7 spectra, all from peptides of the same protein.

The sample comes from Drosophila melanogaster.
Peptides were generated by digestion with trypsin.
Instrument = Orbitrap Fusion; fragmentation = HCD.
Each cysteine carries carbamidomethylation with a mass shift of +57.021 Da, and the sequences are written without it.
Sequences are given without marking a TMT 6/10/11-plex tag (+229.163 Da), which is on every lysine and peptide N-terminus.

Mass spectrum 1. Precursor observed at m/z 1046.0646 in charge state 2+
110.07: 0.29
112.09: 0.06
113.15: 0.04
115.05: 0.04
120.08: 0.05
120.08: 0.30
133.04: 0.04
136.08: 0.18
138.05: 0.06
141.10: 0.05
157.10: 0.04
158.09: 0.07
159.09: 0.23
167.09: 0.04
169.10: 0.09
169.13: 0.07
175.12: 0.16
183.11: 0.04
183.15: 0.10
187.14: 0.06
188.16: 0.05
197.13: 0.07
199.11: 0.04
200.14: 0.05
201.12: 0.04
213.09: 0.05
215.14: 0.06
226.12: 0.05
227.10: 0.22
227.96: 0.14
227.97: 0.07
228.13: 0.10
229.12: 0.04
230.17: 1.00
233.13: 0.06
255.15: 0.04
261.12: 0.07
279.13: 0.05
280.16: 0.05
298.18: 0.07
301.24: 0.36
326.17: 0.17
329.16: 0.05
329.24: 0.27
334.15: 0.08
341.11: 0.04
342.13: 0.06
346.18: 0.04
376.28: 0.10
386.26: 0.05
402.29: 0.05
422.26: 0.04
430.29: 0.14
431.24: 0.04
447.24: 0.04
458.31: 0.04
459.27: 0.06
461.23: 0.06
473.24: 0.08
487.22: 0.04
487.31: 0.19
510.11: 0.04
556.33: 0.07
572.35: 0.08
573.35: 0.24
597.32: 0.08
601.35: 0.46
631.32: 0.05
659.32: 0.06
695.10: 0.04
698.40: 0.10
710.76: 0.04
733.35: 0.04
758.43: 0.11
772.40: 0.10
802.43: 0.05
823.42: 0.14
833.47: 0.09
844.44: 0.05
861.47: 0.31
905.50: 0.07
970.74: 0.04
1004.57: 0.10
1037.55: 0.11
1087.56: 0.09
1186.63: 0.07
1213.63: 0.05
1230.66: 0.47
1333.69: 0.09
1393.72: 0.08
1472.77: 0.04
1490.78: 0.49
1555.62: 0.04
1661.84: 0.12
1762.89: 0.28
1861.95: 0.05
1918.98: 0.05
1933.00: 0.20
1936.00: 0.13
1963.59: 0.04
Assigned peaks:
y1 +R	175.12
y3 +NG	346.18
y4 +I	459.27
y5 +L	572.35
y6 +W	758.43
y7 +F	905.50
y8 +V	1004.57
y10 +PE	1230.66
y11 +Y	1393.72
y12 +P	1490.78
y14 +GN	1661.84
y15 +T	1762.89
b1 +V	329.24
b2 +T	430.29
b3 +G	487.31
b4 +N	601.35
b5 +P	698.40
b6 +Y	861.47
b8 +PE	1087.56
b9 +V	1186.63
b10 +F	1333.69
y1-17	158.09
y3-17	329.16
y10-17	1213.63
y12-18	1472.77
b6-17	844.44
a1	301.24
a2	402.29
a4	573.35
a6	833.47
parent-17^2	1037.55
internal PE-28	199.11
internal IN-28	200.14
internal EV-28	201.12
internal PE	227.10
internal IN	228.13
internal EV	229.12
internal PY-28	233.13
internal PY	261.12
internal PEV	326.17
internal FW	334.15
internal FWL	447.24
internal PEVF	473.24
internal PYPE	487.22
internal PEVFW	659.32
internal PYPEVF	733.35
internal PEVFWL	772.40
immonium R-17	112.09
immonium F	120.08
immonium Y	136.08
immonium W	159.09
cleaved tag	230.17
First choice: VTGNPYPEVFWLINGR (99%)

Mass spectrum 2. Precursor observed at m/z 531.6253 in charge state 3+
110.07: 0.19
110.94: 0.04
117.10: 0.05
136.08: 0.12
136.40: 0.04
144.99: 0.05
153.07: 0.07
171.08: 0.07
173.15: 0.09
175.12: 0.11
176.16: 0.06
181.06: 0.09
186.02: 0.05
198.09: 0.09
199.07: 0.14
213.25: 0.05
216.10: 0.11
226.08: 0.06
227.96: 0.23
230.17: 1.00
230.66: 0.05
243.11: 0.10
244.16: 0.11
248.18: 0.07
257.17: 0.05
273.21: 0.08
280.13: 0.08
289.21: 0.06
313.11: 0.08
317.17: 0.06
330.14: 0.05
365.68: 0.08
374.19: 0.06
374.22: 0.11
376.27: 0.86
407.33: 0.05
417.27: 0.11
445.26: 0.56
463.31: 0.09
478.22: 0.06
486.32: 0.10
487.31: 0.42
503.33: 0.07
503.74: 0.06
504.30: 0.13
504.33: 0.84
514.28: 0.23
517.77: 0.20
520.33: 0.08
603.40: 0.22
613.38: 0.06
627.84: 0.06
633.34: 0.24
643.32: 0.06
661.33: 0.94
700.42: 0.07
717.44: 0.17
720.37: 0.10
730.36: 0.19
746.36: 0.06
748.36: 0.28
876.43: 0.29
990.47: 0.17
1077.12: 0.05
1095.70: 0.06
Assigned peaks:
y1 +K	376.27
y2 +Q	504.33
y3 +V	603.40
y4 +N	717.44
b2 +SG	374.22
b3 +A	445.26
b5 +SE	661.33
b6 +S	748.36
b7 +Q	876.43
b8 +N	990.47
y2-18	486.32
y2-17	487.31
y2-17^2	244.16
y4-17	700.42
b4-18	514.28
b5-18	643.32
b6-18	730.36
a1	289.21
a3	417.27
a5	633.34
a6	720.37
internal SQ-18	198.09
internal SQ	216.10
internal QN	243.11
internal SQN	330.14
cleaved tag	230.17
First choice: SGASESQNVQK (99%)

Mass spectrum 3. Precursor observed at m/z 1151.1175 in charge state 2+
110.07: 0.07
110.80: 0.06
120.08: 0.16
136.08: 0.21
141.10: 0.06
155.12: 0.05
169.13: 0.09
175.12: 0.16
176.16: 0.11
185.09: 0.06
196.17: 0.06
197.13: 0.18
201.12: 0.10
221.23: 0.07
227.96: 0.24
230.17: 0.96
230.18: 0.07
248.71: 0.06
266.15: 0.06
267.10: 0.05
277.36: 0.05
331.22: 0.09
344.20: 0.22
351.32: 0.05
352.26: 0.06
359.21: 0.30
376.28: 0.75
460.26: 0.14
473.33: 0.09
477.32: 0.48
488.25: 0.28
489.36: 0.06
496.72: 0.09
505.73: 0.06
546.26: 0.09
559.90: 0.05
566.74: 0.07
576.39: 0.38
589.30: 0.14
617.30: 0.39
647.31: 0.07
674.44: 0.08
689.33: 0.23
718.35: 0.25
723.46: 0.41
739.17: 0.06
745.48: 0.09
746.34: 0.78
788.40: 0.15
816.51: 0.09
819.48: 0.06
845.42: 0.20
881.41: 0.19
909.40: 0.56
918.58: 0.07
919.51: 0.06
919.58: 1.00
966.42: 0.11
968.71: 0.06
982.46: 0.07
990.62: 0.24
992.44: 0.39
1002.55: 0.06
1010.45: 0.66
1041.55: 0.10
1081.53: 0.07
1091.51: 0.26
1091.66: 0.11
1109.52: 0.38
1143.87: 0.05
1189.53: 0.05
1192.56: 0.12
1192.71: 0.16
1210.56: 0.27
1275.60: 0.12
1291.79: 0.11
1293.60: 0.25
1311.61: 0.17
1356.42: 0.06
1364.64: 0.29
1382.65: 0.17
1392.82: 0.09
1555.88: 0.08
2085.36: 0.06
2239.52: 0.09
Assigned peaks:
y1 +K	376.28
y2 +T	477.32
y3 +V	576.39
y4 +F	723.46
y6 +PV	919.58
y7 +A	990.62
y8 +T	1091.66
y9 +T	1192.71
y10 +V	1291.79
y11 +T	1392.82
y12 +Y	1555.88
b1 +E	359.21
b2 +E	488.25
b3 +E	617.30
b4 +E	746.34
b5 +Y	909.40
b6 +T	1010.45
b7 +V	1109.52
b8 +T	1210.56
b9 +T	1311.61
b10 +A	1382.65
b6-18	992.44
b7-18	1091.51
b8-18	1192.56
b9-18	1293.60
b10-18	1364.64
a1	331.22
a2	460.26
a3	589.30
a4	718.35
a5	881.41
a6	982.46
a7	1081.53
internal PV-28	169.13
internal PV	197.13
internal TV	201.12
internal PVF	344.20
immonium F	120.08
immonium Y	136.08
cleaved tag	230.17
First choice: EEEEYTVTTAPVFVTK (99%)

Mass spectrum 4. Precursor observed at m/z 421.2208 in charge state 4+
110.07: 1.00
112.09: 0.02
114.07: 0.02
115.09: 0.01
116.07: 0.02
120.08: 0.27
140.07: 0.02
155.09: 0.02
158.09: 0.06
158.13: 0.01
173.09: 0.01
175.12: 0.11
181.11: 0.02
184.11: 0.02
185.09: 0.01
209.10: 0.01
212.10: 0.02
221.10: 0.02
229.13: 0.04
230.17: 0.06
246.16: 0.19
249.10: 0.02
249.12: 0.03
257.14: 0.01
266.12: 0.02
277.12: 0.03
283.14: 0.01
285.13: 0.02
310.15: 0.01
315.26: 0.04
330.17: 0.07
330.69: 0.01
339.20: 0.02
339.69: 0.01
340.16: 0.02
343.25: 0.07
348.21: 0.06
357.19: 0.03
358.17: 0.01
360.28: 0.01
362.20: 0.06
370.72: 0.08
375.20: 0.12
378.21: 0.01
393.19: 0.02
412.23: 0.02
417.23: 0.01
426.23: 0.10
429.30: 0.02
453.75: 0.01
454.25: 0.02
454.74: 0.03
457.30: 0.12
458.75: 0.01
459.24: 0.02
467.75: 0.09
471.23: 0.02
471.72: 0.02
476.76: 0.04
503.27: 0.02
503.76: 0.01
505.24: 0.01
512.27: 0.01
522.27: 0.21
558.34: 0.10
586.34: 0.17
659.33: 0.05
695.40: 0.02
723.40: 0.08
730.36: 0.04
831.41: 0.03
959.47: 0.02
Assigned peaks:
y1 +R	175.12
y2 +A	246.16
y3 +E	375.20
y4 +F	522.27
y5 +H	659.33
y5^2	330.17
y6 +A	730.36
y7 +T	831.41
y8 +Q	959.47
b1 +I	343.25
b2 +N	457.30
b3 +E	586.34
b4 +H	723.40
b4^2	362.20
b5^2 +Q	426.23
b6^2 +T	476.76
b7^2 +A	512.27
y1-17	158.09
y2-17	229.13
y3-18	357.19
y3-17	358.17
y4-17	505.24
y8-18^2	471.23
y8-17^2	471.72
b5-18^2	417.23
b6-18^2	467.75
b7-18^2	503.27
b7-17^2	503.76
a1	315.26
a2	429.30
a3	558.34
a4	695.40
internal TA	173.09
internal AH-28	181.11
internal AH	209.10
internal FE-28	249.12
internal HF-28	257.14
internal HQ	266.12
internal FE	277.12
internal HF	285.13
internal TAH	310.15
immonium H	110.07
immonium R-17	112.09
immonium F	120.08
cleaved tag	230.17
First choice: INEHQTAHFEAR (99%)

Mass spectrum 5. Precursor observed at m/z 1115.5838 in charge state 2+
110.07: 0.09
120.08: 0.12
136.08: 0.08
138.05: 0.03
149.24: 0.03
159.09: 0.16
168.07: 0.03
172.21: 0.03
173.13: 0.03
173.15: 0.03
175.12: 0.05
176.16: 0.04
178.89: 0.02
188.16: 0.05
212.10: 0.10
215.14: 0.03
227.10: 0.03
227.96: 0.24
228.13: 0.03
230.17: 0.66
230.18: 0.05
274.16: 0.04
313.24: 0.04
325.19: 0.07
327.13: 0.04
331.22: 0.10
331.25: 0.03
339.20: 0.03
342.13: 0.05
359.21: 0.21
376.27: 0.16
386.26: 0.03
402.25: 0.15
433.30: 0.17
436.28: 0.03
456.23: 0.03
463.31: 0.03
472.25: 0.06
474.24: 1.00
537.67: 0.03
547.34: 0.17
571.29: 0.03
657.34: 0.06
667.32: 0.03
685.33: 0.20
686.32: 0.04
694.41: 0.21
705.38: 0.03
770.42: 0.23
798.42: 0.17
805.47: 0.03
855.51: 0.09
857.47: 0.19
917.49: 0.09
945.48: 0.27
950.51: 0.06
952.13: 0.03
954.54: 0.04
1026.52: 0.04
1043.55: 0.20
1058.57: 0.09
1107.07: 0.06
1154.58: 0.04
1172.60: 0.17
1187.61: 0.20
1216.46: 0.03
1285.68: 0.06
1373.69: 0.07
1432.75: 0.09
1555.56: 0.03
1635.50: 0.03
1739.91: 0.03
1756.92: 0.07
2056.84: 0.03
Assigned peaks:
y1 +K	376.27
y2 +G	433.30
y3 +N	547.34
y4 +F	694.41
y5 +Y	857.47
y6 +W	1043.55
y7 +E	1172.60
y8 +I	1285.68
y9 +F	1432.75
y12 +PNL	1756.92
b1 +E	359.21
b2 +D	474.24
b3 +P	571.29
b4 +N	685.33
b5 +L	798.42
b6 +F	945.48
b7 +I	1058.57
b8 +E	1187.61
b9 +W	1373.69
y6-17	1026.52
y7-18	1154.58
y12-17	1739.91
b2-18	456.23
b4-18	667.32
a1	331.22
a4	657.34
a5	770.42
a6	917.49
parent-17^2	1107.07
internal PN	212.10
internal NL	228.13
internal PNL	325.19
internal DPN	327.13
internal PNLF	472.25
immonium F	120.08
immonium Y	136.08
immonium W	159.09
cleaved tag	230.17
First choice: EDPNLFIEWYFNGK (99%)

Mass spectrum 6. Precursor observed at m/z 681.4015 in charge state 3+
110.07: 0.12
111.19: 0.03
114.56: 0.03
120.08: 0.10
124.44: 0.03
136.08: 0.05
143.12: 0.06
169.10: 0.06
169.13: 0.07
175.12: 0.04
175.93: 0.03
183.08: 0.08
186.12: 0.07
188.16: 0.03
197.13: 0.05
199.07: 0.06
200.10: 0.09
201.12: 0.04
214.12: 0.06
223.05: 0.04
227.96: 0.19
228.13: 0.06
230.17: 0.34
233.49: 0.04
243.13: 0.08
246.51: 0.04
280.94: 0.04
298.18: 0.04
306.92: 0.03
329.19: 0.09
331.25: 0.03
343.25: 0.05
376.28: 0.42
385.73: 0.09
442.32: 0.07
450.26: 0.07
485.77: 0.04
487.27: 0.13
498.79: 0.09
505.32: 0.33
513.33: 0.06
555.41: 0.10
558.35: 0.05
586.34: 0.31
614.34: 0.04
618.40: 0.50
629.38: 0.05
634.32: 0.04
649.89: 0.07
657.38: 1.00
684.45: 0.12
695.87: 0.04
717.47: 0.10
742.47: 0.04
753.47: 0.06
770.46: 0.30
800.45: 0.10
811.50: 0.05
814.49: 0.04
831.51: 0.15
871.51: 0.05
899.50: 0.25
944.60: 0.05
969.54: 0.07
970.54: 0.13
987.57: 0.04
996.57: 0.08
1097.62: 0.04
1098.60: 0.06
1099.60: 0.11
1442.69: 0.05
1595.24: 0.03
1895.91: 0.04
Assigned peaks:
y1 +K	376.28
y2 +E	505.32
y3 +L	618.40
y4 +V	717.47
y5 +N	831.51
y6 +L	944.60
b3 +AGE	487.27
b4 +V	586.34
b5 +A	657.38
b6 +I	770.46
b7 +E	899.50
b8 +A	970.54
b9 +Q	1098.60
y5-17	814.49
a4	558.35
a5	629.38
a6	742.47
a7	871.51
internal NV-28	186.12
internal AQ	200.10
internal NV	214.12
internal LN	228.13
internal IE	243.13
cleaved tag	230.17
First choice: AGEVAIEAQLNVLEK (99%)

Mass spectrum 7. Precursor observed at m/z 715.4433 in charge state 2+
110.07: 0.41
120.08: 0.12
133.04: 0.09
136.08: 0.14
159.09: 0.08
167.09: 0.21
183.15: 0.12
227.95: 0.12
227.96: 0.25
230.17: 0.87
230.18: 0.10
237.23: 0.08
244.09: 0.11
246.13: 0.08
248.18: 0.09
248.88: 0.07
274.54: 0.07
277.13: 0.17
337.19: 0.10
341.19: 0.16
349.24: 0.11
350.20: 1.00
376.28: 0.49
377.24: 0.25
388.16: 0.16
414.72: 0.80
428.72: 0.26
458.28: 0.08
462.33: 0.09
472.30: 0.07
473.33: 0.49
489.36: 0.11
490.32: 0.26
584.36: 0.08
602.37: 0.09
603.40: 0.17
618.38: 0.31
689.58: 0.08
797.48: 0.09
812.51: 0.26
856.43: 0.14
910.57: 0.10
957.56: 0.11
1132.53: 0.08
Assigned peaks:
y1 +K	376.28
y2 +P	473.33
y3 +E	602.37
y5 +PL	812.51
b1 +F	377.24
b2 +I	490.32
b3 +Q	618.38
b6 +PLE	957.56
y3-18	584.36
a1	349.24
a2	462.33
immonium F	120.08
cleaved tag	230.17
First choice: FIQPLEPK (99%)

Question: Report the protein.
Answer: Titin (sls, Q9I7U4).